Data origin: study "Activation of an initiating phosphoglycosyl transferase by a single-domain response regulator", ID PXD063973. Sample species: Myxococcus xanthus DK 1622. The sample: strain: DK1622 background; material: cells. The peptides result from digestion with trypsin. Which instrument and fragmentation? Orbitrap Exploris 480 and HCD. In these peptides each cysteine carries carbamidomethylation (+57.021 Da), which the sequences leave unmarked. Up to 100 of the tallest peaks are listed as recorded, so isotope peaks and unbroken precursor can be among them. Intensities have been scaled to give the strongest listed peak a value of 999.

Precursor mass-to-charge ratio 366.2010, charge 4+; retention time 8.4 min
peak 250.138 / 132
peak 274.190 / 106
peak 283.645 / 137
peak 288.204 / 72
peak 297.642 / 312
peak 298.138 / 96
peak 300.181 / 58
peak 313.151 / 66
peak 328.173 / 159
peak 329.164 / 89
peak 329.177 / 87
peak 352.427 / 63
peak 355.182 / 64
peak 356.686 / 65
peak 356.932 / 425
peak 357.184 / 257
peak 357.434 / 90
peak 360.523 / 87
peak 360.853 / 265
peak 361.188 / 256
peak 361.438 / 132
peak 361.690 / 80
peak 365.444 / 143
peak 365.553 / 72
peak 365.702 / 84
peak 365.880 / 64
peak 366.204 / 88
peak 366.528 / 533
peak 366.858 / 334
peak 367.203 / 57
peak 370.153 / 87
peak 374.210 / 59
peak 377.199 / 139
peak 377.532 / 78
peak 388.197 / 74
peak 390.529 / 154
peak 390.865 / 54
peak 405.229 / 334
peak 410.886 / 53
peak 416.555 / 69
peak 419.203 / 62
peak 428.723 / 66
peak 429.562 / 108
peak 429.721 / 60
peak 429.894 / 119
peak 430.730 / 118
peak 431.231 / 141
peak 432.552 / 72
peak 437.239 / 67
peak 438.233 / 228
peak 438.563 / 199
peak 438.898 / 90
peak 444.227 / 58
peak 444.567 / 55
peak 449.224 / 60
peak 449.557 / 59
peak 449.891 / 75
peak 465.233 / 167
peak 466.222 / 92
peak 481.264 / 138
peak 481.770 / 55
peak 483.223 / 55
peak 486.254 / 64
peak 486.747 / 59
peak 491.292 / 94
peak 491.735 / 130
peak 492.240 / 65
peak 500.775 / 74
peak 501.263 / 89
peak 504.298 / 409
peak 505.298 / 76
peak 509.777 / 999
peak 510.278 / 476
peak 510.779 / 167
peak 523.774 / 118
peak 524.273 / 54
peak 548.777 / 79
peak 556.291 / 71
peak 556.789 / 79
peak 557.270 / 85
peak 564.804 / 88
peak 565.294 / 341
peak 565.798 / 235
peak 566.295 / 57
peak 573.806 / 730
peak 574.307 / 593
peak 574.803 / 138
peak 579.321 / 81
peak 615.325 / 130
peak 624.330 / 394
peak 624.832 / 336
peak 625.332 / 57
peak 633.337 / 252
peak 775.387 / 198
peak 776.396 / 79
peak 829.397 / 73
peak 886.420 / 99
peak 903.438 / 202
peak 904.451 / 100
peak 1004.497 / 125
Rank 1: LTTQGPREPTHPK 90%
Modified residues: none | Formula: C63H104N20O20 | Calculated mass: 1460.7736 Da | Error: +0.9 ppm | Bonds covered: 5 of 12 | Taxon: Myxococcus xanthus | Order taken from the database: L1-T2, P6-E8, P9-K13
Labelled peaks: y11+++ = 416.555, y8++ = 481.264, y8++ isotope = 481.770, y9-H2O++ = 500.775, b5 = 501.263, y9++ = 509.777, y9++ isotope = 510.278, y9++ 2nd isotope = 510.779, y10-H2O++ = 564.804, y10-NH3++ = 565.294, y10-NH3++ isotope = 565.798, y10-NH3++ 2nd isotope = 566.295, y10++ = 573.806, y10++ isotope = 574.307, y10++ 2nd isotope = 574.803, y5 = 579.321, y11-H2O++ = 615.325, y11++ = 624.330, y11++ isotope = 624.832, y11++ 2nd isotope = 625.332
Further peaks fit a co-eluting peptide: RGNHEVMVR/3 at m/z 366.53, with y2 = 274.190, b3 = 328.173, y3 = 405.229, b4 = 465.233, y4 = 504.298, y5 = 633.337